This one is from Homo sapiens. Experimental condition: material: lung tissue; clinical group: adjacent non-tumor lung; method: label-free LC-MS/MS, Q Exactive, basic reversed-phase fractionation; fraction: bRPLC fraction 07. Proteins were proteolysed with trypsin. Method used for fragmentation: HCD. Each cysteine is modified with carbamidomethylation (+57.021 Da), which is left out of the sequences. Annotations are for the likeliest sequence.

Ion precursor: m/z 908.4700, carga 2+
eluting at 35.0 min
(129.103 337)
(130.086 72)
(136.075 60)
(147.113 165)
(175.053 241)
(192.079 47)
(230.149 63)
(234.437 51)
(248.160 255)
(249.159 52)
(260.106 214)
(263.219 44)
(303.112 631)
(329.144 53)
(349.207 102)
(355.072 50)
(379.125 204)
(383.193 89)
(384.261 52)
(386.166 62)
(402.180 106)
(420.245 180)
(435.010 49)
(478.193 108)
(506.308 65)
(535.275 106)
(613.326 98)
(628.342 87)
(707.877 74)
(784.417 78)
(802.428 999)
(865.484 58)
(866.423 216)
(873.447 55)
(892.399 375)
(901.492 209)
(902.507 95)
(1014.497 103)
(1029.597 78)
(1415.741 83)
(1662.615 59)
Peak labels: 147.11 [y1], 248.16 [y2], 349.21 [y3], 420.25 [y4], 535.28 [y5], 802.43 [y8], 901.49 [y9], 1029.60 [y10], 707.88 [y15²⁺], 175.05 [b1], 303.11 [b2], 402.18 [b3], 1014.50 [b10], 129.10 [y1-H2O], 130.09 [y1-NH3], 230.15 [y2-H2O], 784.42 [y8-H2O], 329.14 [int VGGD], 383.19 [int PGID], 384.26 [int GVKV]
Proposed peptide: [Carbamyl]-MQVGGDGVKVPGIDATTK
Reliability: very strong, 99%
PTMs: carbamylation on the N-terminus
Calculated mass: 1814.9196 Da
Error: +3.2 ppm
Share of listed intensity explained: 65%
Species: Homo sapiens
Measured neutral mass: 1814.925 Da